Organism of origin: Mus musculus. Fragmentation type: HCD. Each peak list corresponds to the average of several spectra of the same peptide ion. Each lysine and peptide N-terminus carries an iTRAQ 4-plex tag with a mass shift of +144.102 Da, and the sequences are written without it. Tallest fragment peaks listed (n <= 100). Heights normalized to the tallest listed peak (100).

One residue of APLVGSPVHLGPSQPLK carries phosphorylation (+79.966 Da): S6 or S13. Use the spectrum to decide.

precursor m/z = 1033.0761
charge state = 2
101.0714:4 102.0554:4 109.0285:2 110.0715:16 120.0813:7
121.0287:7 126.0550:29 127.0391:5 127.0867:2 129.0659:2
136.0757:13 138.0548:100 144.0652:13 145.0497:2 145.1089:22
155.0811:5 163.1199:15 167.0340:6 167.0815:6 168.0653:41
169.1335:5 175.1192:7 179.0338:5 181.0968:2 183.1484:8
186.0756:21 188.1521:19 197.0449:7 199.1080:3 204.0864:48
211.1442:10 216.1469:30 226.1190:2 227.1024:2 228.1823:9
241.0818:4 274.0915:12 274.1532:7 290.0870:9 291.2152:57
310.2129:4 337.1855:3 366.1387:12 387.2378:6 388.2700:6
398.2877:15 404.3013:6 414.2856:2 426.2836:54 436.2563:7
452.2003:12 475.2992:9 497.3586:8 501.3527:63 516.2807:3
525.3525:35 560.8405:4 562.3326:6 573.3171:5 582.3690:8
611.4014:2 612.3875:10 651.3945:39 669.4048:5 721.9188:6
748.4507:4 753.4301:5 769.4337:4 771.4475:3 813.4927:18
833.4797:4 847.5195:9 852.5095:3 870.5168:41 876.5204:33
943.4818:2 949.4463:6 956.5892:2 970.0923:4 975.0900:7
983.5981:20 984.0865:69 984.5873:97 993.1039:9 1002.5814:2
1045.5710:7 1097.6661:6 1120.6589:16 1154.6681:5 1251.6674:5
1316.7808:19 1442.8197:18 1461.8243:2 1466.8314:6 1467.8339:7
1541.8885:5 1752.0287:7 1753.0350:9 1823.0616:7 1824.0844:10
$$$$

The ion evidence from y7 at 870.5168, y8 at 983.5981 and y11 at 1316.7808 matches a modified S6 and not a modification on S13. Assigned site S6: APLVGS(+79.97)PVHLGPSQPLK.

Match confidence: very strong
Interpreted peaks:
  101.0714 imm(Q)
  110.0715 imm(H)
  127.0867 int(GP-28)
  145.1089 whole tag
  155.0811 int(GP)
  183.1484 int(PL-28)
  188.1521 a1
  211.1442 int(PL)
  216.1469 b1
  226.1190 int(QP)
  291.2152 y1
  310.2129 int(PLV)
  398.2877 a3
  404.3013 y2
  426.2836 b3
  497.3586 a4
  501.3527 y3
  525.3525 b4
  582.3690 b5
  611.4014 y4-18
  612.3875 y4-17
  651.3945 b6-98
  721.9188 y13-98^2+
  748.4507 b7-98
  771.4475 y14-98^2+
  813.4927 y6
  847.5195 b8-98
  852.5095 y7-18
  870.5168 y7
  876.5204 y16-98^2+
  983.5981 y8
  984.0865 precursor-98^2+
  984.5873 precursor-98^2+ isotope
  1097.6661 b10-98
  1120.6589 y9
  1316.7808 y11
  1442.8197 y13-98
  1466.8314 b14-98
  1467.8339 b14-98 isotope
  1541.8885 y14-98
  1752.0287 y16-98
  1753.0350 y16-98 isotope